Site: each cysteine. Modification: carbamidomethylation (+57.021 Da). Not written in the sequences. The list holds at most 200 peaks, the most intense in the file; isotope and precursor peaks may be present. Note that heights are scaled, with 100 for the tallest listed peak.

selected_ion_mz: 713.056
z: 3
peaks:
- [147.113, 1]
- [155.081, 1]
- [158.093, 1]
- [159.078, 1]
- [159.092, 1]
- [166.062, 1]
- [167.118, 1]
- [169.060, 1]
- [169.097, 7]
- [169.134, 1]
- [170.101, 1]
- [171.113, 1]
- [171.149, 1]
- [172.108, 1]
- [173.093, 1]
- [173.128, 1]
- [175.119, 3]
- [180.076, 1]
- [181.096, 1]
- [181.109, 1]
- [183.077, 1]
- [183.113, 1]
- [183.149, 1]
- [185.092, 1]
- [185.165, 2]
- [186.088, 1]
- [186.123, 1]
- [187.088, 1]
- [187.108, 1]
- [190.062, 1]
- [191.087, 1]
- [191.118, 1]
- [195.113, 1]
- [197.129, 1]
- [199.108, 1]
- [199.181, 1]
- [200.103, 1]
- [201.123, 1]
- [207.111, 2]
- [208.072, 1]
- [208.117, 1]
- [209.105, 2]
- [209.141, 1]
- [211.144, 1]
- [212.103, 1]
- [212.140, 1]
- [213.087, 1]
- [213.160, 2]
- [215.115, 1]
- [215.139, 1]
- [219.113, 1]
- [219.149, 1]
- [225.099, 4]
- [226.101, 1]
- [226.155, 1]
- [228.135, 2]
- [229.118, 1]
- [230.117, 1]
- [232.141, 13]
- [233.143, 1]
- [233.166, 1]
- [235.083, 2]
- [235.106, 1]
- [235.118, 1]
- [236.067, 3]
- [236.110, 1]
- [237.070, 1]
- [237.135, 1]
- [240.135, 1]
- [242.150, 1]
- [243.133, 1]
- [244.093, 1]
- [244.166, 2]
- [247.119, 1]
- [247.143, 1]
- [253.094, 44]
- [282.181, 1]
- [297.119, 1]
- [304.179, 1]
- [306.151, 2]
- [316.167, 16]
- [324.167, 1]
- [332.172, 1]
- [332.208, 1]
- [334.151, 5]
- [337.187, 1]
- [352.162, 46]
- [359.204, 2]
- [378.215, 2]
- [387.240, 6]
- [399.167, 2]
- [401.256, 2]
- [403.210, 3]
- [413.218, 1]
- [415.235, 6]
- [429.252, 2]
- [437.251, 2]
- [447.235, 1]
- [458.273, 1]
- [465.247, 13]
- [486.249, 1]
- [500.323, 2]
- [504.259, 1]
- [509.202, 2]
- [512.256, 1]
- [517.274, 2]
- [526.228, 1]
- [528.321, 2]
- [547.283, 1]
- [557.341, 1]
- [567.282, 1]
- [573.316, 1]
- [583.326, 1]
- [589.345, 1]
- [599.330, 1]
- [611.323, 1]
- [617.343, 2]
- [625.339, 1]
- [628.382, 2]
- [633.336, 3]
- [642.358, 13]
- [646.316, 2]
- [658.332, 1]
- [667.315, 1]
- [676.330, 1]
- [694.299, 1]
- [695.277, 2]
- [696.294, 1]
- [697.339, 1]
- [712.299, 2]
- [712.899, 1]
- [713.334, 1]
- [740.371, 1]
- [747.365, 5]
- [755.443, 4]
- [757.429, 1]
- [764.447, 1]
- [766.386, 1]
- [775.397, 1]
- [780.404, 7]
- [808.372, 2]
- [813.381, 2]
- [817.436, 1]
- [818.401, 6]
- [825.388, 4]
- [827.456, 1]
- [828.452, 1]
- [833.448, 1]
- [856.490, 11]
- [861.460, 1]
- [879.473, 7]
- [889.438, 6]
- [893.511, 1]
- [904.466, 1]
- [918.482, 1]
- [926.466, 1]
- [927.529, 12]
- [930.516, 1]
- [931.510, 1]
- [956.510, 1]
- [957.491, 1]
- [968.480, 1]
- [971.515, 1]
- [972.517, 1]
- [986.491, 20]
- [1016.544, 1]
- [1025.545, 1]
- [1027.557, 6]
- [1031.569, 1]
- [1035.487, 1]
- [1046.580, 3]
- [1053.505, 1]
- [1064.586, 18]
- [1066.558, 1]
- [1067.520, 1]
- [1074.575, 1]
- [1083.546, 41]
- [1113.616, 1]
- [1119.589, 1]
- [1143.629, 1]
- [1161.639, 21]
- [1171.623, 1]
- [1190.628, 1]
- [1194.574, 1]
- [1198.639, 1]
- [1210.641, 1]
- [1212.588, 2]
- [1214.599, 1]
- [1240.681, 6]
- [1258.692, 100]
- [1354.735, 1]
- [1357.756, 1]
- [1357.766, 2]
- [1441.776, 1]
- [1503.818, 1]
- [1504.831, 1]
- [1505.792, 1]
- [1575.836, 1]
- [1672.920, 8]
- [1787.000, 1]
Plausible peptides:
- DHVLPAFVPPHATLPVVDGR (confidence 99%)
Molecular formula: C99H153N27O26 | Explained intensity: 66% | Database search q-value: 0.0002 | Protein's organism: Streptomyces rimosus | Observed mass: 2136.146 Da | Order taken from the database: D1-H2, P5-A6, P15-D18
Interpreted peaks: y12 at 1258.692, b3 at 352.162, b2 at 253.094, y11 at 1161.639, y10 at 1064.586, int PAF at 316.167, y2 at 232.141, y6 at 642.358, b4 at 465.247, y9 at 927.529, y8 at 856.490, y16 at 1672.920, b7 at 780.404, int PA at 169.097, b8 at 879.473, int PAFV at 415.235, y12-H2O at 1240.681, b3-H2O at 334.151, a2 at 225.099, y7 at 755.443, y1 at 175.119, b6 at 633.336, y10-H2O at 1046.580, int PPHA at 403.210, int PPHATL at 617.343, b2-H2O at 235.083, int HA at 209.105, a4 at 437.251, int LPAF at 429.252, int VL at 213.160, int VL-CO at 185.165, y13 at 1357.766, y11-H2O at 1143.629, int VP at 197.129, int PP at 195.113, b4-H2O at 447.235, int PPH at 332.172, int PPHAT at 504.259, int PH at 235.118, int TL at 215.139, y2 isotope at 233.143, int LPA at 282.181, int HV at 237.135, y1-NH3 at 158.093, int FV-CO at 219.149, int VP-CO at 169.134, int PP-CO at 167.118, y17++ at 893.511, b8-H2O at 861.460, a3 at 324.167, int HV-CO at 209.141, y16-NH3++ at 828.452, int LP at 211.144, int AF at 219.113, int AF-CO at 191.118, int AT-H2O at 155.081, y2-NH3 at 215.115, b11 at 1210.641, int FV at 247.143, int LP-CO at 183.149, a2 isotope at 226.101, int HA-CO at 181.109, int PA isotope at 170.101, int AT at 173.093

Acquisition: The sample was taken from Streptomyces rimosus subsp. rimosus. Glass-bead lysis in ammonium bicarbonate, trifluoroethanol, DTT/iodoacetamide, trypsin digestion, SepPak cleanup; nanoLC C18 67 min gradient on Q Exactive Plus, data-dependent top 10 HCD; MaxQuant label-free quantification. Sample conditions: material: cells. The sample was digested using trypsin. Charge deconvolution was applied to those fragments whose charge was readable.